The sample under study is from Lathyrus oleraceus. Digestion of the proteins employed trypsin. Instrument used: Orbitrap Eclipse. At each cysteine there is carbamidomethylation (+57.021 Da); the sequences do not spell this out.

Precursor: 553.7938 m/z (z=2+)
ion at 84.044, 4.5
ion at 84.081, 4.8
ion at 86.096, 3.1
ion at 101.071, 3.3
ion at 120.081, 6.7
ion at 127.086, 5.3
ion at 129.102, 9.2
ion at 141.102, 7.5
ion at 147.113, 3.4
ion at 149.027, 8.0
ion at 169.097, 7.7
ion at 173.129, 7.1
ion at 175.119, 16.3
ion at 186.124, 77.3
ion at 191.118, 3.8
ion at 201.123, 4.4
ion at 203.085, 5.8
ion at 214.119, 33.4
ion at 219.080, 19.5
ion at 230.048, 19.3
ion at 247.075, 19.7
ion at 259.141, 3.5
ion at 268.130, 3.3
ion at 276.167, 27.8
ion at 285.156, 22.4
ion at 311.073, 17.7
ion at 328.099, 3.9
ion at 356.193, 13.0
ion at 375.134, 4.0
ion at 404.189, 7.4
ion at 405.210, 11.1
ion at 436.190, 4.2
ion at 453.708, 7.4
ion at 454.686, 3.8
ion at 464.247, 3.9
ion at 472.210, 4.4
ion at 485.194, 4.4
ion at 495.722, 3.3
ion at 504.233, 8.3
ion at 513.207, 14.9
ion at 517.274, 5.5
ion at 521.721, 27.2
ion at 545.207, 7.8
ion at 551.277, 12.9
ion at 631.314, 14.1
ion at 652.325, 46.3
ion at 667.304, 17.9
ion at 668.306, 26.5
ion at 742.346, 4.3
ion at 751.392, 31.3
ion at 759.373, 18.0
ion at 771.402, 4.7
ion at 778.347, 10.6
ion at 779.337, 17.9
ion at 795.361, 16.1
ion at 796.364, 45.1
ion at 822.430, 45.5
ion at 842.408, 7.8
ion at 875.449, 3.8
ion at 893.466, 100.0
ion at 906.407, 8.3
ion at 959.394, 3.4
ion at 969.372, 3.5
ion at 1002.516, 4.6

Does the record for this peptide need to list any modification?
No.

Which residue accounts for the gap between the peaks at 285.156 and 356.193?
It works out to 71.037, which fits alanine (A) (residue mass 71.037).

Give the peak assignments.
175.119: y1 +R; 276.167: y2 +T; 464.247: y4 +TS; 551.277: y5 +S; 652.325: y6 +T; 751.392: y7 +V; 822.430: y8 +A; 893.466: y9 +A; 214.119: b2 +NV; 285.156: b3 +A; 356.193: b4 +A; 259.141: y2-17; 875.449: y9-18; 268.130: b3-17; 186.124: a2; 173.129: int. VT-28; 201.123: int. VT

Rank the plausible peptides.
NVAAVTSTSTR
P(correct): 0.99
Other possibilities: none in contention